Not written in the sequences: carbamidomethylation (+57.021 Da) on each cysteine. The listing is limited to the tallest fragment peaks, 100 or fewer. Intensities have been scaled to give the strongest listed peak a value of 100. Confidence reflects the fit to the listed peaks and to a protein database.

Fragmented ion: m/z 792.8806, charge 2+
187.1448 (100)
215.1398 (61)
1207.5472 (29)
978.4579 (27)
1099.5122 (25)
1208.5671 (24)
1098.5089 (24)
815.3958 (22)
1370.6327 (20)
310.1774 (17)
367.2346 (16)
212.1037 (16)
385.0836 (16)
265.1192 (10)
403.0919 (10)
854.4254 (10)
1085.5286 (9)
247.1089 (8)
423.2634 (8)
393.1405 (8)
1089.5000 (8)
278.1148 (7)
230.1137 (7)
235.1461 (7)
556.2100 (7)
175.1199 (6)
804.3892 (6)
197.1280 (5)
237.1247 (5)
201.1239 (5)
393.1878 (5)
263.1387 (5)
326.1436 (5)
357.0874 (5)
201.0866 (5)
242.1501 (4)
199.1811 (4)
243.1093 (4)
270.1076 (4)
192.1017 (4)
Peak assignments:
187.1448: a2
197.1280: b2-H2O
212.1037: internal TQ-H2O
215.1398: b2
230.1137: internal TQ
237.1247: internal YT-CO
247.1089: internal YT-H2O
265.1192: internal YT
278.1148: internal YN
310.1774: y2
393.1405: internal YND
423.2634: y3
556.2100: internal YYND
815.3958: y6
978.4579: y7
1089.5000: y8-NH3
1370.6327: y10
Leading candidate: TLYTQYYNDIYK (high)
Mods: none; Mass error: -2.6 ppm; Share of listed intensity explained: 59%; Backbone bonds with an ion: 5 of 11; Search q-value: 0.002; Source protein: EF-hand domain-containing protein (THAPSDRAFT_2171, B8BTK8); Position in protein: 130-141; Order not shown by the fragments: T1-L2, Y3-Q5, Y7-D9, Y11-K12

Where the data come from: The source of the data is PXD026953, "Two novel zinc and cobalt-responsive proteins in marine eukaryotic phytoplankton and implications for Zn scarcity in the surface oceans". The sample: organism: Thalassiosira pseudonana; strain: CCMP1335; material: whole cells; treatment: cobalt added (no zinc); time: log phase; medium: EDTA-buffered trace metal seawater medium. enzyme=trypsin. These spectra were measured on Q Exactive.